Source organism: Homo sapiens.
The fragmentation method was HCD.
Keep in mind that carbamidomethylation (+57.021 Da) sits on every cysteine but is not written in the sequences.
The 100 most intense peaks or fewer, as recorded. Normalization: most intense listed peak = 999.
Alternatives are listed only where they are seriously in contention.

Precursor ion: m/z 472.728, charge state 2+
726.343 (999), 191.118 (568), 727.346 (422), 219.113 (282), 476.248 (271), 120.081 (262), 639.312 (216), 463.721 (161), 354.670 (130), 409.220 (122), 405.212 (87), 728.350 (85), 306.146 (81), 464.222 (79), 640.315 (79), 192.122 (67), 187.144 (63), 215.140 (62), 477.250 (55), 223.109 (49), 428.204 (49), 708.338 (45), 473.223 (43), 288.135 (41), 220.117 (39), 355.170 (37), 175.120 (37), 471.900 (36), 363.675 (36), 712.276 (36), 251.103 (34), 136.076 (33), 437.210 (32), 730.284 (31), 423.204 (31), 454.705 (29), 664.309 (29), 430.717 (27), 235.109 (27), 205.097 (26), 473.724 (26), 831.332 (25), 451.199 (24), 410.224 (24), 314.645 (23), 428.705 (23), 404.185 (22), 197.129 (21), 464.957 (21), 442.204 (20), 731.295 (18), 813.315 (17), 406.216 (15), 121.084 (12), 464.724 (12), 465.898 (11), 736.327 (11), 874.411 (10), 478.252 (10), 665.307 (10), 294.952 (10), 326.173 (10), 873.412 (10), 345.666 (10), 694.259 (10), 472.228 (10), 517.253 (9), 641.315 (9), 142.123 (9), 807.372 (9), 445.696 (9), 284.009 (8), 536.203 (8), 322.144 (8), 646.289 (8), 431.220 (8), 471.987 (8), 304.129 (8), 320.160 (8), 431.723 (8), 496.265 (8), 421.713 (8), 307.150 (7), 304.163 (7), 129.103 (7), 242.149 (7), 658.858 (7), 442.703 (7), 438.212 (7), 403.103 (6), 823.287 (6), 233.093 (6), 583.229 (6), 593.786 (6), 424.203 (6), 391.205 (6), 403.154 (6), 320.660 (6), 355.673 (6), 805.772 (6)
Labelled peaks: 120.081 -> immonium F, 121.084 -> immonium F 13C, 136.076 -> immonium Y, 175.120 -> y1, 191.118 -> a2, 192.122 -> a2 13C, 219.113 -> b2, 220.117 -> b2 13C, 223.109 -> internal SY-CO, 233.093 -> internal SY-H2O, 235.109 -> internal FS, 251.103 -> internal SY, 288.135 -> b3-H2O, 304.163 -> y2, 306.146 -> b3, 307.150 -> b3 13C, 320.160 -> y5++, 320.660 -> y5++ 13C, 354.670 -> y6-H2O++, 355.170 -> y6-H2O++ 13C, 355.673 -> y6-H2O++ 13C2, 363.675 -> y6++, 405.212 -> y3, 406.216 -> y3 13C, 428.204 -> y7-H2O++, 428.705 -> y7-H2O++ 13C, 437.210 -> y7++, 451.199 -> b4-H2O, 463.721 -> parent-H2O++, 464.222 -> parent-H2O++ 13C, 464.724 -> parent-H2O++ 13C2, 476.248 -> y4, 477.250 -> y4 13C, 478.252 -> y4 13C2, 639.312 -> y5, 640.315 -> y5 13C, 641.315 -> y5 13C2, 708.338 -> y6-H2O, 726.343 -> y6, 727.346 -> y6 13C, 728.350 -> y6 13C2, 873.412 -> y7, 874.411 -> y7 13C
First choice: AFSYATER
Confidence: confident, 99%
PTMs: none
Matched intensity: 81%
Source protein: Protocadherin beta-7 (PCDHB7, Q9Y5E2)
Protein's organism: Homo sapiens
Measured neutral mass: 943.441 Da